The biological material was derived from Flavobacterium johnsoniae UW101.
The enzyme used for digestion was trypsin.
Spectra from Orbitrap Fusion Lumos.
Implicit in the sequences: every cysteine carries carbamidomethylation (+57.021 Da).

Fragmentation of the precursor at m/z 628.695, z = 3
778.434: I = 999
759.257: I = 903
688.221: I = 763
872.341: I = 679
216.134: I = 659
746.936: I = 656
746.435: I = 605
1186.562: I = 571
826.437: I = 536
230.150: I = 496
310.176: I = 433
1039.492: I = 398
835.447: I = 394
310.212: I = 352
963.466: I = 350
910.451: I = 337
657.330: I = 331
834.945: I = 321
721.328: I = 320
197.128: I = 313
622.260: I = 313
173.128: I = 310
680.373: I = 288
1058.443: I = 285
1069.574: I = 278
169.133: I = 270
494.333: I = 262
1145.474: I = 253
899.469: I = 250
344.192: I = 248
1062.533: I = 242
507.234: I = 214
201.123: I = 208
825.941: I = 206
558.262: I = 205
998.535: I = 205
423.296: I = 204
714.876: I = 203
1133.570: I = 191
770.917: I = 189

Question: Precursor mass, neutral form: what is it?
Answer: 1883.063 Da, from (m/z − 1.00728) × 3.

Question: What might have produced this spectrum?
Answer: VTKPVLLAVNKVDNAM[Oxidation]R
Certainty: 99%
Alternative assignments: none in contention

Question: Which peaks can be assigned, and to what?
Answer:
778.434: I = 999 y14^2+
759.257: I = 903 ?
688.221: I = 763 ?
872.341: I = 679 ?
216.134: I = 659 ?
746.936: I = 656 y14-CH4SO^2+ iso1
746.435: I = 605 y14-CH4SO^2+
1186.562: I = 571 ?
826.437: I = 536 ?
230.150: I = 496 ?
310.176: I = 433 ?
1039.492: I = 398 ?
835.447: I = 394 ?
310.212: I = 352 int. PVL
963.466: I = 350 y8
910.451: I = 337 ?
657.330: I = 331 y6-CH4SO
834.945: I = 321 ?
721.328: I = 320 y6
197.128: I = 313 ?
622.260: I = 313 y5
173.128: I = 310 a2
680.373: I = 288 y12^2+
1058.443: I = 285 ?
1069.574: I = 278 y10-CH4SO
169.133: I = 270 ?
494.333: I = 262 int. PVLLA
1145.474: I = 253 ?
899.469: I = 250 y8-CH4SO
344.192: I = 248 ?
1062.533: I = 242 y9
507.234: I = 214 y4
201.123: I = 208 b2
825.941: I = 206 ?
558.262: I = 205 y5-CH4SO
998.535: I = 205 y9-CH4SO
423.296: I = 204 int. PVLL
714.876: I = 203 ?
1133.570: I = 191 y10
770.917: I = 189 ?

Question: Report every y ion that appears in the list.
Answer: y4, y5, y6, y8, y9, y10, y12 and y14.

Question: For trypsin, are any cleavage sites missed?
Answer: 1; cleavage was missed after K11.

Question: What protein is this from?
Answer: GTPase Der (der, A5FIR0), residues 111 to 127.

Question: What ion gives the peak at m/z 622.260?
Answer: m/z 622.260 is assigned as y5, that is, the last 5 residues (DNAMR), charge 1+.